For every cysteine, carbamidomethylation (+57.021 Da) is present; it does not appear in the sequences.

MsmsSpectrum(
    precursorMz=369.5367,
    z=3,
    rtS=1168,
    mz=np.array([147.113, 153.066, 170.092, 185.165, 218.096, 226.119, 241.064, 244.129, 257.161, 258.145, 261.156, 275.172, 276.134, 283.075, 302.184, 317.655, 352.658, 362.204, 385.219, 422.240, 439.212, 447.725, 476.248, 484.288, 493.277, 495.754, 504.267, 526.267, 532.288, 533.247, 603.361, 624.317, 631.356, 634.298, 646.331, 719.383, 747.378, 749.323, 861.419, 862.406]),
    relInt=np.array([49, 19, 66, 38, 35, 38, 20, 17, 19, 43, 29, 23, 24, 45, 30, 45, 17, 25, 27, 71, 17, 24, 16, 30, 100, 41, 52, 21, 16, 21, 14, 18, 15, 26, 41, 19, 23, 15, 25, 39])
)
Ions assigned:
147.113 → y1
185.165 → a2
244.129 → y2-17
261.156 → y2
362.204 → y3
385.219 → int IRD
439.212 → y7-17(2+)
447.725 → y7(2+)
476.248 → y4
484.288 → b4
495.754 → y8-17(2+)
504.267 → y8(2+)
532.288 → int IRDF
533.247 → int RDFN
603.361 → a5
631.356 → b5
ID: VIRDFNTNK
How sure: 99%
Molecular formula: C48H79N15O15 | Mass error: +0.2 ppm | Residues the ladder does not order: R3-D4

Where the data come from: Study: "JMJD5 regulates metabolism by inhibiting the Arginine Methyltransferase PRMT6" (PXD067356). The study covers Homo sapiens and Mus musculus. Experimental condition: genotype: JMJD5 catalytically dead mutant. Cleaved with trypsin. Fragmentation: HCD; instrument: Orbitrap Fusion Lumos.